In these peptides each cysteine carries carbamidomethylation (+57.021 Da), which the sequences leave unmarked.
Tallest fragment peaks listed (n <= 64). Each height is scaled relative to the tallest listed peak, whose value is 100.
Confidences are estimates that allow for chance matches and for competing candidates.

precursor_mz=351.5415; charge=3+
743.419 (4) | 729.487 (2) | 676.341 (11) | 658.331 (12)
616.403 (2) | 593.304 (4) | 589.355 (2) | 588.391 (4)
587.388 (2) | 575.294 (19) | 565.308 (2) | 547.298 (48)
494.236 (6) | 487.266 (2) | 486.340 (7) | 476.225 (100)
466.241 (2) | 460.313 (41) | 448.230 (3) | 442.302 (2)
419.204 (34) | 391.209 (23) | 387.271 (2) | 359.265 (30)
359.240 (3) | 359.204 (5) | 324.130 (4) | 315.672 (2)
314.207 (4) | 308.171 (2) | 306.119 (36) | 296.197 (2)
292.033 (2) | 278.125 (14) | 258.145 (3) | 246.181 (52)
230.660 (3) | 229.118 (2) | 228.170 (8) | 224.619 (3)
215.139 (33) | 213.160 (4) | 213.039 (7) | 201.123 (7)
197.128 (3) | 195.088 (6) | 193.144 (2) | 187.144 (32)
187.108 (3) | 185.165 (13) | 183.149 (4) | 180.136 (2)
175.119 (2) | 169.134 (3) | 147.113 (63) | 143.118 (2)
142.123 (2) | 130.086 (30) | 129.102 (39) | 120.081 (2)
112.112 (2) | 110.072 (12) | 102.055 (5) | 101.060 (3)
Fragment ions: a1 (102.055), immonium H (110.072), y1-H2O (129.102), y1-NH3 (130.086), y1 (147.113), y3++ (180.136), int(LV-CO) (185.165), int(TL-CO) (187.144), int(GH) (195.088), int(TL-H2O) (197.128), int(VT) (201.123), int(LV) (213.160), int(TL) (215.139), y2-H2O (228.170), y4++ (230.660), y2 (246.181), int(GVT) (258.145), int(VTL-H2O) (296.197), b3-H2O (306.119), int(GHL) (308.171), int(VTL) (314.207), b3 (324.130), y3 (359.265), b4-H2O (419.204), y4-H2O (442.302), y4 (460.313), a5 (466.241), b5-H2O (476.225), b5 (494.236), a6 (565.308), b6-H2O (575.294), b6 (593.304), y6 (616.403), b7-H2O (676.341), y7 (729.487)
Peptide: EGHLGVTLVK
Probability: 0.99
Could also be: none
PTMs: none; Calculated monoisotopic mass: 1051.6026 Da; Precursor mass error: +0.1 ppm; Explained intensity: 78%; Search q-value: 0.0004; Observed mass: 1051.603 Da

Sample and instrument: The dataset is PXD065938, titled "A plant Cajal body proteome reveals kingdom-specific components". Sample species: Nicotiana benthamiana. The sample: material: leaf; extract: streptavidin-enriched biotinylated proteins; treatment: biotin labelling; method: Q Exactive HF, top7; pooled peak list. Enzyme used for proteolysis: trypsin. Multiply charged fragments may be listed at their singly charged m/z, since the data were charge-deconvoluted.